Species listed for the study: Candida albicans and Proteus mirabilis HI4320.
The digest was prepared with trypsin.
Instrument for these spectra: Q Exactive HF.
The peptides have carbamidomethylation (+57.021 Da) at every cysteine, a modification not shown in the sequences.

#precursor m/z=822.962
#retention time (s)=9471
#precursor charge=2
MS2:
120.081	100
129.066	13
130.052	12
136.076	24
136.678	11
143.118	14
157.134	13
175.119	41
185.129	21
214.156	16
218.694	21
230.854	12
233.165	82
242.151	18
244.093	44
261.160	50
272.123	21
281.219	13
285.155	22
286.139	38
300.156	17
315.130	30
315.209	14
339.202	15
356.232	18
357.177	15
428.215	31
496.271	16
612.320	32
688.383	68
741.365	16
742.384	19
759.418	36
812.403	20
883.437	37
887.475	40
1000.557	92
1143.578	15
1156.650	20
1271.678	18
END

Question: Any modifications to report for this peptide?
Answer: Nope.

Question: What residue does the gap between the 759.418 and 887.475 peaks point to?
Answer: The two peaks differ by 128.057; this matches glutamine (Q), residue mass 128.059.

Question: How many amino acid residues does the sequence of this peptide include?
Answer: 15 residues.

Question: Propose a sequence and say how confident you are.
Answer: LFLDGVLQAPIMTAR (prob. 99%)

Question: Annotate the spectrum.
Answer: 120.081 = imm. F; 175.119 = y_1; 214.156 = LQ-CO internal; 233.165 = a_2; 242.151 = LQ internal; 261.160 = b_2; 272.123 = DGV internal; 286.139 = LDG internal; 356.232 = b_3-H2O; 688.383 = y_6; 759.418 = y_7; 887.475 = y_8; 1000.557 = y_9; 1156.650 = y_11; 1271.678 = y_12
Probably co-isolated: IADQLIVGGGIANTFIAAEGHSVGR [z=3] - 185.129 = b_2; 300.156 = b_3; 428.215 = b_4; 612.320 = y_6; 741.365 = y_7; 812.403 = y_8; 883.437 = y_9